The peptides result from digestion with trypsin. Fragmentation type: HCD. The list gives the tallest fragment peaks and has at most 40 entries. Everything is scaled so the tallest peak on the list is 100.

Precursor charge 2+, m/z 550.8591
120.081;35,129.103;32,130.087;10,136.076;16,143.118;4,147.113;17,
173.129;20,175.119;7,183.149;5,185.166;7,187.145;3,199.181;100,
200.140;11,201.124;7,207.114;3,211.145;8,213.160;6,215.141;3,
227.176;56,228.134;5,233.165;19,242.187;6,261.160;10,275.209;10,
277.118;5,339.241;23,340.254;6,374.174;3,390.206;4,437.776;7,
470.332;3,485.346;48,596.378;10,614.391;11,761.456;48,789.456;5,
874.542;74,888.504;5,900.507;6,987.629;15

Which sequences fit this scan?
LLLFEPLKK [0.99]

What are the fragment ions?
120.081 immonium F, 129.103 y1-18, 130.087 y1-17, 147.113 y1, 183.149 internal PL-28, 199.181 a2, 211.145 internal PL, 227.176 b2, 233.165 internal LF-28, 242.187 internal LK, 261.160 internal LF, 275.209 y2, 277.118 internal FE, 339.241 internal PLK, 374.174 internal FEP, 390.206 internal LFE, 437.776 y7^2, 485.346 y4, 596.378 y5-18, 614.391 y5, 761.456 y6, 874.542 y7, 987.629 y8

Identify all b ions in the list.
b2.